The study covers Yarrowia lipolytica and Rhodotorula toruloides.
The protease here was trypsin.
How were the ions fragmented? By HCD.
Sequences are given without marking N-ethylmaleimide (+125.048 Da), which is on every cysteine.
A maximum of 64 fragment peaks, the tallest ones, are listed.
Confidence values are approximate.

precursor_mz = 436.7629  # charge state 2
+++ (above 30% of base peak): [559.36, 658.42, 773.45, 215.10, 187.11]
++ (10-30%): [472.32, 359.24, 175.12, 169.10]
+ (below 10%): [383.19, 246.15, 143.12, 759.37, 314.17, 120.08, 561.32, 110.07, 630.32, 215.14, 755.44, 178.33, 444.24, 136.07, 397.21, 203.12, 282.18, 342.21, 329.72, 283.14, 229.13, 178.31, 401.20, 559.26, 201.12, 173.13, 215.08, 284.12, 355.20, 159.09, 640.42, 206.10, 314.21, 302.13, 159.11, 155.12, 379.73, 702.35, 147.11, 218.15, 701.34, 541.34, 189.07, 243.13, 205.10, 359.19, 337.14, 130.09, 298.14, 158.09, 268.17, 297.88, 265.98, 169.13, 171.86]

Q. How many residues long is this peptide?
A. Number of residues: 8.

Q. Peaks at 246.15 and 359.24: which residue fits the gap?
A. With a residue mass of 113.08, leucine or isoleucine (L/I) matches the gap of 113.09.

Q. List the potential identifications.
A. {"VDVSIIAR": 0.99}

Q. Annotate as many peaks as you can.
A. 158.09 [y1-NH3], 173.13 [SI-CO internal], 175.12 [y1], 187.11 [a2], 201.12 [SI internal], 215.10 [b2], 229.13 [y2-NH3], 246.15 [y2], 284.12 [DVS-H2O internal], 302.13 [DVS internal], 314.17 [b3], 314.21 [SII internal], 329.72 [y6^2], 342.21 [y3-NH3], 359.24 [y3], 383.19 [b4-H2O], 401.20 [b4], 472.32 [y4], 541.34 [y5-H2O], 559.36 [y5], 640.42 [y6-H2O], 658.42 [y6], 755.44 [y7-H2O], 773.45 [y7]

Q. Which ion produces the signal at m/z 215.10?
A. The peak at m/z 215.10 is b2: the first 2 residues (VD), charge 1+.